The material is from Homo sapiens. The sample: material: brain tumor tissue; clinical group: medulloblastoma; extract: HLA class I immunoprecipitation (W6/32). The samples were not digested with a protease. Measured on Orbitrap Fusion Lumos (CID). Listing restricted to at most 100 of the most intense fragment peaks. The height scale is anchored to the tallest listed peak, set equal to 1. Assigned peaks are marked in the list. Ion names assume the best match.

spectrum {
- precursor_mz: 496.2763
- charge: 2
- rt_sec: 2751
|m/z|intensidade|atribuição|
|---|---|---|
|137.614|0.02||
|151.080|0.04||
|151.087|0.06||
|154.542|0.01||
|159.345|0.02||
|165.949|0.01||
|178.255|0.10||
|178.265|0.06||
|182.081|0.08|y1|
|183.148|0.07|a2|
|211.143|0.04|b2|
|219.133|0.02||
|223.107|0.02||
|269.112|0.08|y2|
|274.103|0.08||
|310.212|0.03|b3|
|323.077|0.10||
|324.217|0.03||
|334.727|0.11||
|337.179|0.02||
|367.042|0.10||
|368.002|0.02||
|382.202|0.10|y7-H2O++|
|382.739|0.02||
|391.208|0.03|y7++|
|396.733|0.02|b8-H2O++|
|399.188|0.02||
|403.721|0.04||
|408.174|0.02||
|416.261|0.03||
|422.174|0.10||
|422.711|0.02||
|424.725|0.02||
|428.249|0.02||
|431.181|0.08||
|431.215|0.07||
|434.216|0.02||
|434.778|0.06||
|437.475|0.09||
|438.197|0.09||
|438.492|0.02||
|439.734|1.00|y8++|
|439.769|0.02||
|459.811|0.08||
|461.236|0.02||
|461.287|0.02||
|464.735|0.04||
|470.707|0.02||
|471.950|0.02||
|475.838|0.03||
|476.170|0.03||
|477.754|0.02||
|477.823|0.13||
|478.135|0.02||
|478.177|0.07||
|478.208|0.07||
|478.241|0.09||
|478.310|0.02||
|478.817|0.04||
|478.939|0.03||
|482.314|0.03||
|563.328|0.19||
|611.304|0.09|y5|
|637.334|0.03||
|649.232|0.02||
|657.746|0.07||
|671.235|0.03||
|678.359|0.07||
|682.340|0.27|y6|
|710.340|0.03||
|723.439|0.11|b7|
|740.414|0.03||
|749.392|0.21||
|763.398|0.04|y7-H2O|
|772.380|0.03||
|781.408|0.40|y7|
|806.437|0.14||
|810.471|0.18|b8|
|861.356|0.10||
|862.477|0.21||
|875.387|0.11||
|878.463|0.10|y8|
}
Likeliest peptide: LPVAKDVSY [0.99]
PTMs: none | Explained intensity: 42% | Bond coverage: 6 of 8 | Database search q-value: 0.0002 | From protein: UTP--glucose-1-phosphate uridylyltransferase (UGP2, Q16851) | Residues: 202-210 | Residues whose order the peaks leave open: K5-V7
Likely co-fragmented peptide: KIADFGLAR (2+, m/z 495.79): 416.261 y4; 428.249 b4; 563.328 y5; 678.359 y6; 749.392 y7; 862.477 y8